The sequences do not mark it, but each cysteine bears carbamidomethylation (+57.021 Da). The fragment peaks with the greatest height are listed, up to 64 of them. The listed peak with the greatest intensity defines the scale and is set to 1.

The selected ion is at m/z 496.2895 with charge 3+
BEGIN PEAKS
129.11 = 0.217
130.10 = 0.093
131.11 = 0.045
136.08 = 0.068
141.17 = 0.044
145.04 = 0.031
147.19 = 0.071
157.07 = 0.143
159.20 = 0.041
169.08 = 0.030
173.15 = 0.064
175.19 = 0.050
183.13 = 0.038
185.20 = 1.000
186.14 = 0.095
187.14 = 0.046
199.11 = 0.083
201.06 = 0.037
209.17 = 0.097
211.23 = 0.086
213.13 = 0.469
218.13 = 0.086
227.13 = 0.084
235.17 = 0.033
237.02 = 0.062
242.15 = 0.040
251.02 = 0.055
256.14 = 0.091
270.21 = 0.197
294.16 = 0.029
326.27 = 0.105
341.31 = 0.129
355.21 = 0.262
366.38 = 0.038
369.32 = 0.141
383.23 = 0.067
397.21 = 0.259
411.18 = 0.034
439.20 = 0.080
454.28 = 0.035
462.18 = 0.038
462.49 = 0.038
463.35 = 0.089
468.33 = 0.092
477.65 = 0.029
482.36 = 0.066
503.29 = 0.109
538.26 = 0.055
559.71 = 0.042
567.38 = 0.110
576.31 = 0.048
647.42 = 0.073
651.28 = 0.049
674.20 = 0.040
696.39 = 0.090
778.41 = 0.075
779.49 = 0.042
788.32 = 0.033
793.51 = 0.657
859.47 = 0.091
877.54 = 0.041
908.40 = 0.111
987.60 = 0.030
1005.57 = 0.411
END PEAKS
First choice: LVGVIPDPEVIHAK
Reliability: 0.99
Formula: C69H115N17O19
Theoretical neutral mass: 1485.8555 Da
Error: -5.9 ppm
Share of listed intensity explained: 63%
Cleavages seen: 12 of 13
Source protein: PPM-type phosphatase domain-containing protein (AB1Y20_015142, A0AB34JXN6)
Protein's organism: Prymnesium parvum
Residues the ladder does not order: L1-V2
Assigned peaks: 129.11 y1-H2O, 147.19 y1, 185.20 a2, 213.13 b2, 218.13 y2, 242.15 a3, 270.21 b3, 341.31 a4, 355.21 y3, 369.32 b4, 397.21 y7²⁺, 468.33 y4, 482.36 b5, 503.29 y9²⁺, 567.38 y5, 696.39 y6, 793.51 y7, 908.40 y8, 1005.57 y9

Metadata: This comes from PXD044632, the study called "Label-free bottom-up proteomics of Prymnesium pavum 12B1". Origin (species): Prymnesium parvum. The sample: strain: 12B1; material: lyophilized cell pellet; extract: tryptic peptides (urea/SDS lysate). Peptides were generated by digestion with trypsin. The measurements used Orbitrap Fusion as the mass spectrometer and HCD for fragmentation. The fragment scans are low resolution (about ±0.5 m/z).